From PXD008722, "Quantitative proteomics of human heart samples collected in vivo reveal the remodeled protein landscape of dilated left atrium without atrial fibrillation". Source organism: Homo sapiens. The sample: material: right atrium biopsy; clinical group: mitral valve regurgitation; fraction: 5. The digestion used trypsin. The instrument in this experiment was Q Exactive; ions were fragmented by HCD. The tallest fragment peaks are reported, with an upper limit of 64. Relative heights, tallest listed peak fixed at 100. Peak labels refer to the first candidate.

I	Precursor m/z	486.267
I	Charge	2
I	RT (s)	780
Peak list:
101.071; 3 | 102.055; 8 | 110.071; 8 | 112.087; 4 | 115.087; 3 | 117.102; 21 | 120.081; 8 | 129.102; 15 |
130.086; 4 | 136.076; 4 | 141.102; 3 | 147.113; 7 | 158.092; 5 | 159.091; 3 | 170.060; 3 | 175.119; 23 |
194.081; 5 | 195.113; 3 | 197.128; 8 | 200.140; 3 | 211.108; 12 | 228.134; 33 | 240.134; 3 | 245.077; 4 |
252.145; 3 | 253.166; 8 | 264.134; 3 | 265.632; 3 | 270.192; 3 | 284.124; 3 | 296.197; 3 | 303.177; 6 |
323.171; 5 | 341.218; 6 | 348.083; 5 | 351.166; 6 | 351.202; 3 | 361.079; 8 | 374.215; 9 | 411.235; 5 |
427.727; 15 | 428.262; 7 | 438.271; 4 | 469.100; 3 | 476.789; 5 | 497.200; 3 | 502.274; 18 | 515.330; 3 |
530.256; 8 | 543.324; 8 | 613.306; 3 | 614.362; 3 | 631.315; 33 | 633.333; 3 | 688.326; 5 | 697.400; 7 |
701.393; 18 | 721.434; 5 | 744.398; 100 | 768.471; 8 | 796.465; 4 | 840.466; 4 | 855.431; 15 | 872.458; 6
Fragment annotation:
175.119	y1
303.177	y3
374.215	y4
502.274	y5
631.315	y6
744.398	y7
872.458	y8
228.134	b2
341.218	b3
158.092	y1-17
613.306	y6-18
855.431	y8-17
427.727	y8-18(2+)
211.108	b2-17
200.140	a2
101.071	Q immonium
102.055	E immonium
112.087	R-17 immonium
Ranking:
- VQLEQAGAR | 99%
Elemental formula: C40H70N14O14
Calculated mass: 970.5196 Da
Bonds covered: 7 of 8
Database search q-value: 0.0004
Organism: Homo sapiens
Neutral mass: 970.519 Da
Order not fixed by the main ion series: G7-A8